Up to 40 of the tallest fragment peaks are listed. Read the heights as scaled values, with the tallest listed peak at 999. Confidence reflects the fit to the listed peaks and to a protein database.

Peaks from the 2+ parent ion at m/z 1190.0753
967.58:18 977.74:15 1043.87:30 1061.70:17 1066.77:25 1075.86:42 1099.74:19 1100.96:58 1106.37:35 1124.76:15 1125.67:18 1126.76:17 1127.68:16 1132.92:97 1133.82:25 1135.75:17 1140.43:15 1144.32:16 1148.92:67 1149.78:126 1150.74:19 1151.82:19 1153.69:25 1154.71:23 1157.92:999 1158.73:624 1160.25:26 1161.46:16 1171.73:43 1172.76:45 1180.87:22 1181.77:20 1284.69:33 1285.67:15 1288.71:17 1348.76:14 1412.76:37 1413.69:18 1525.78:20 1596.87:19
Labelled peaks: 1284.69 = y(11)+; 1412.76 = y(12)+; 1525.78 = y(13)+; 1132.92 = y(21)++; 1413.69 = y(12)+ iso1
Sequence: DNPVSAQAAIQSMNGFQIGM(ox)KR
Reliability: low, 50%
Close rivals: DNPVSAQAAIQSM(ox)NGFQIGMKR - low, 40%
From protein: CUGBP Elav-like family member 1 (CELF1, Q92879)
Location: 450-471
Taxon: Homo sapiens
Measured neutral mass: 2378.136 Da

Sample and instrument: The material is from Homo sapiens. Conditions of this sample: strain: MCF-10A; material: cells, GFP-CELF1 immunoprecipitate gel band; genotype: overexpression of GFP-tagged wild-type CELF1; extract: trypsin digest. Protein digestion was performed with trypsin. Fragmentation by CID; spectra measured on Orbitrap Fusion Lumos. Fragments were measured at unit resolution, so match them within 0.5 m/z.